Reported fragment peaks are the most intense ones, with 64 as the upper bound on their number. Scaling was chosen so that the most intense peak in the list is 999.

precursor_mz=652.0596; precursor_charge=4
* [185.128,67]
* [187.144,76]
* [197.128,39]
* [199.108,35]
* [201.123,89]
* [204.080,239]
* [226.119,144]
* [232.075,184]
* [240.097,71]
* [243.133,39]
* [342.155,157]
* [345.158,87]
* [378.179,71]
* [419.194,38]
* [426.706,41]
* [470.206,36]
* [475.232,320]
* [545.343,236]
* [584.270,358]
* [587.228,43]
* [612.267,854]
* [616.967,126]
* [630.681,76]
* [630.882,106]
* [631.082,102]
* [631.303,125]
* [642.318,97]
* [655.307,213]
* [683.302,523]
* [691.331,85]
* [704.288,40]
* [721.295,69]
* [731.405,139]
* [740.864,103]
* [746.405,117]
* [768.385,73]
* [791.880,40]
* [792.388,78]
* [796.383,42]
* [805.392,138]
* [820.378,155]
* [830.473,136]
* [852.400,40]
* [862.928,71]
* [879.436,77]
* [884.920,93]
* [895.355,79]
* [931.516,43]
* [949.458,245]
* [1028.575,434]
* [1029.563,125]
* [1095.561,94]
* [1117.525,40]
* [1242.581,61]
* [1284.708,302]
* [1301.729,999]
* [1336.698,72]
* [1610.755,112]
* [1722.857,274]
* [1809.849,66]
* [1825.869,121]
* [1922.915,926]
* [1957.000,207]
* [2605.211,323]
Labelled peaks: y5 (545.343); y7 +AD (731.405); y8 +V (830.473); y9 +T (931.516); y10 +P (1028.575); y13 +GNH (1336.698); y15^2 +MD (791.880); y16^2 +W (884.920); y17 +G (1825.869); y18 +P (1922.915); b5 (612.267); b6 +A (683.302); b6^2 (342.155); b8^2 +PG (419.194); a5 (584.270); a6 (655.307); parent (2605.211); internal APG (226.119); internal PGWMD (587.228)
Candidate: RC(+57.02)GTHAPGWMDGNHPTVADGIVTR
P(correct): 0.90
Lower-ranked matches: n/a
Modifications: carbamidomethylation on C2
Formula: C109H169N37O34S2
Error: +0.7 ppm
Intensity explained: 46%
Bond coverage: 11 of 23
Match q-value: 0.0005
Neutral mass: 2604.209 Da
Order taken from the database: R1-H5, M10-D11, G12-H14, A18-D19, G20-R24

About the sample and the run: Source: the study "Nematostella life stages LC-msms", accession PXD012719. Organism of origin: Nematostella vectensis. Proteolysis: trypsin. MS/MS acquired on Q Exactive. Multiply charged fragments may be listed at their singly charged m/z, since the data were charge-deconvoluted.